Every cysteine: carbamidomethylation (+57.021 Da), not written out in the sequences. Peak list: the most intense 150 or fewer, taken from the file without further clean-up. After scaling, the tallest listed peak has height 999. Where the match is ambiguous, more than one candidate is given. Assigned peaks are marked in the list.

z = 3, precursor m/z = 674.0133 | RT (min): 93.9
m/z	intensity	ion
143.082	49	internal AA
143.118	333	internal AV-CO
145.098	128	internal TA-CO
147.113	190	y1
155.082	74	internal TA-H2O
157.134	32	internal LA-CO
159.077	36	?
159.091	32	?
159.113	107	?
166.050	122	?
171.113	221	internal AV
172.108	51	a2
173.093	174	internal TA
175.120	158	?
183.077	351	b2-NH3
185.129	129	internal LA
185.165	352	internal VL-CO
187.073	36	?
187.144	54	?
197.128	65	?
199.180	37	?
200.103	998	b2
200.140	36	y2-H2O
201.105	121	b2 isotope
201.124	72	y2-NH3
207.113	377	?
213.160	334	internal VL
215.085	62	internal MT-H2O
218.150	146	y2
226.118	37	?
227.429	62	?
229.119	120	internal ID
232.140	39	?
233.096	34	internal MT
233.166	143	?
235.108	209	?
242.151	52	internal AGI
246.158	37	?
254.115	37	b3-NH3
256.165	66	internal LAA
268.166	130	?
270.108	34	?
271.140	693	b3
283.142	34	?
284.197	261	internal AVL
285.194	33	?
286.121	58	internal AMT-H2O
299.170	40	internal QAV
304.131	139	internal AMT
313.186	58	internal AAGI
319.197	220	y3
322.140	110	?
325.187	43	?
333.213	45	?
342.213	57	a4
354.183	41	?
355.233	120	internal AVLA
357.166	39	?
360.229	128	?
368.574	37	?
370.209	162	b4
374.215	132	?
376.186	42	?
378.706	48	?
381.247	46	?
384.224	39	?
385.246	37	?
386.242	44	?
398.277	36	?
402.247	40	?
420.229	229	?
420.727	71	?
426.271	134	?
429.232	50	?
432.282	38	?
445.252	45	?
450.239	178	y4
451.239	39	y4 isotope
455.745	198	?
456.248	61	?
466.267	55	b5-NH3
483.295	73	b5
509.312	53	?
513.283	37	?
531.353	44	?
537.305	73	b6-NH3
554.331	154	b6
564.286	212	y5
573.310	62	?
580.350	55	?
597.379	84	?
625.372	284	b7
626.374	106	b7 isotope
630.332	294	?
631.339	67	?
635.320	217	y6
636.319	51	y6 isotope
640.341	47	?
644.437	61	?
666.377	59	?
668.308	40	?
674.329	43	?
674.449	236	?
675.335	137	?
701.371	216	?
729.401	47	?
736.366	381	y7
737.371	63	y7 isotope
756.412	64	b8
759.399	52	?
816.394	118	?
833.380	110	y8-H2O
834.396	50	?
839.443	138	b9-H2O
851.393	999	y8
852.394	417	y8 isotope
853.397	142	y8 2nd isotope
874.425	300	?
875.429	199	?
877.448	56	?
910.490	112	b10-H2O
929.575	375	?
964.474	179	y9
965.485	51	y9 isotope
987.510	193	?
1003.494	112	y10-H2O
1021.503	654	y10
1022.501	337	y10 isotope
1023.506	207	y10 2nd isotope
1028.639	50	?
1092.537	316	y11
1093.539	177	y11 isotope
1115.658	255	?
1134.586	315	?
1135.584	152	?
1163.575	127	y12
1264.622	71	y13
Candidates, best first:
#1 AQAVLAAMTAAGIDTANMTAK: 0.99
Mods: none | Formula: C84H146N24O29S2 | Monoisotopic mass: 2019.0129 Da | Precursor error: +2.6 ppm | Matched intensity: 63% | Bonds covered: 19 of 20 | Source protein: OmpA/MotB domain protein (Pden_0626, A1AZP4) | Protein positions: 566-586 | Observed mass: 2019.018 Da | Order not shown by the fragments: A1-Q2

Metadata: Organism: Paracoccus denitrificans PD1222. Conditions of this sample: strain: PD1222; material: cells; time: mid-exponential phase; extract: SDS lysate, tryptic peptides (SP3). The digest was prepared with trypsin. Instrument = Q Exactive.